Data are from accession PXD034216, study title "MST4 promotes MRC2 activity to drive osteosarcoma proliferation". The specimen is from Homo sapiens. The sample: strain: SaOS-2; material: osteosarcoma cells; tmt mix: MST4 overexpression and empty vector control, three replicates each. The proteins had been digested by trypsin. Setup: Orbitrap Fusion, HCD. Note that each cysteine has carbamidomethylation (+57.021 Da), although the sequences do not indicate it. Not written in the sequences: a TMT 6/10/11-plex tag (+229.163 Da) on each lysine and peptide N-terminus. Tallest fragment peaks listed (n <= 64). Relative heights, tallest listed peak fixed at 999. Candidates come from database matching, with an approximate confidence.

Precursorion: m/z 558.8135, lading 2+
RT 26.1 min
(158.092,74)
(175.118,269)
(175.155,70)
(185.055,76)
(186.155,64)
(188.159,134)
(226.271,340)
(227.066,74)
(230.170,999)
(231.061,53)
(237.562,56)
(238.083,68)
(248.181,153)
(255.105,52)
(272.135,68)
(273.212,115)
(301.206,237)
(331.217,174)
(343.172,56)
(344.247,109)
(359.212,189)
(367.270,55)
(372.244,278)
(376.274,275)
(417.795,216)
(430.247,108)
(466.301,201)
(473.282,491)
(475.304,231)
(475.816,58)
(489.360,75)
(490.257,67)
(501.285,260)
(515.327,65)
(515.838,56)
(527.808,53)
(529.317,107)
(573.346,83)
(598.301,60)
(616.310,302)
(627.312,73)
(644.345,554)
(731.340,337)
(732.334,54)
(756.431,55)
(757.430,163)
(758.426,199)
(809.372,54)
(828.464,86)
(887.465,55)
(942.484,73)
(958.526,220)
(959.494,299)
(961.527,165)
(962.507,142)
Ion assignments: [(175.12, "y1 +R"), (473.28, "y4 +LAN"), (359.21, "b1 +E"), (430.25, "b2 +A"), (529.32, "b3 +V"), (644.35, "b4 +D"), (757.43, "b5 +L"), (828.46, "b6 +A"), (158.09, "y1-NH3"), (272.14, "y2-NH3"), (343.17, "y3-NH3"), (331.22, "a1"), (230.17, "cleaved tag")]
Peptide matches:
  EAVDLANR (confident)
Modified residues: only the fixed ones | Calculated mass: 1115.6138 Da | Backbone bonds with an ion: 7 of 7 | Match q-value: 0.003 | Protein match: Dystonin (DST, Q03001) | Organism: Homo sapiens